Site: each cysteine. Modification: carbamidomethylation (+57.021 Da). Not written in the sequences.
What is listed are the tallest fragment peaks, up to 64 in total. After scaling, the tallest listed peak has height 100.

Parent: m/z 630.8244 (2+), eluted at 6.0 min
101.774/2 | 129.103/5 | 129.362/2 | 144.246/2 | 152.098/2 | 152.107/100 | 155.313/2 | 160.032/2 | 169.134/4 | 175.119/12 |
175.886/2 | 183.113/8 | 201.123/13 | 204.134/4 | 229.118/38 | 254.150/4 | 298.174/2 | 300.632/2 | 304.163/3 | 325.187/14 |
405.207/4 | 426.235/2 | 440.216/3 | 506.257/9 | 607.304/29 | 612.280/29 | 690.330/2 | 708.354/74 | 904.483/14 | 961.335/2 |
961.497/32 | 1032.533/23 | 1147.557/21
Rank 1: IDAGK[+68.0262]TTTTER
Match probability: 90%
PTMs: crotonylation on K5 | Theoretical neutral mass: 1259.6357 Da | Matched intensity: 64% | Backbone bonds with an ion: 10 of 10 | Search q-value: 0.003 | Protein match: Elongation factor G (fusA, P0A6N0) | Location: 19-29 | Taxon: Escherichia coli | Measured neutral mass: 1259.634 Da | Order not fixed by the main ion series: none
Peak assignments: 175.12 y_1, 201.12 a_2, 229.12 b_2, 254.15 int(GK[+68.0262]), 298.17 int(K[+68.0262]T), 304.16 y_2, 325.19 int(AGK[+68.0262]), 405.21 y_3, 426.24 int(AGK[+68.0262]T), 440.22 int(DAGK[+68.0262]), 506.26 y_4, 607.30 y_5, 708.35 y_6, 904.48 y_7, 961.50 y_8, 1032.53 y_9, 1147.56 y_10

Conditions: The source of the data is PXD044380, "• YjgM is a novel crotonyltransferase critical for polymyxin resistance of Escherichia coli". The sample was sourced from Escherichia coli. Sample conditions: material: whole-cell protein; genotype: wild type; extract: crotonyl-lysine peptide enrichment. Cleaved with trypsin. The measurements used Q Exactive as the mass spectrometer and HCD for fragmentation.